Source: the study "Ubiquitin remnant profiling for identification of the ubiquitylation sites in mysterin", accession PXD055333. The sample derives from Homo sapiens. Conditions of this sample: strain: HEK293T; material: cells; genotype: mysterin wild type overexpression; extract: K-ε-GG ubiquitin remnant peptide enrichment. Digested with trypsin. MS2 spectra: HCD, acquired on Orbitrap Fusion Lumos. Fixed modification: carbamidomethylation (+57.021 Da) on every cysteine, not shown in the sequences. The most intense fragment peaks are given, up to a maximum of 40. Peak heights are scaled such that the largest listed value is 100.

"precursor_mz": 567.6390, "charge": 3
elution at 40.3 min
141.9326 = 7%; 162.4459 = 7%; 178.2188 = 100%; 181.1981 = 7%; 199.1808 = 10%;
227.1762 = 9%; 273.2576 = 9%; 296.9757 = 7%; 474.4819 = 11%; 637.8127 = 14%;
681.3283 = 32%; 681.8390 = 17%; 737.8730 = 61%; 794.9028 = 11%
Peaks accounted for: 637.8127: y9++, 681.3283: y10++ +S, 737.8730: y11++ +L, 227.1762: b2+ +LL, 199.1808: a2+
Proposed peptides:
1. LLLSK[GG]GHSCYRPR, good, 90%
Modified residues: a diglycine remnant of ubiquitin on K5
Elemental formula: C73H121N25O20S
Matched intensity: 42%
Cleavages seen: 3 of 12
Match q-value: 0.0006
Source protein: Small ribosomal subunit protein eS6 (RPS6, P62753)
Protein positions: 75-87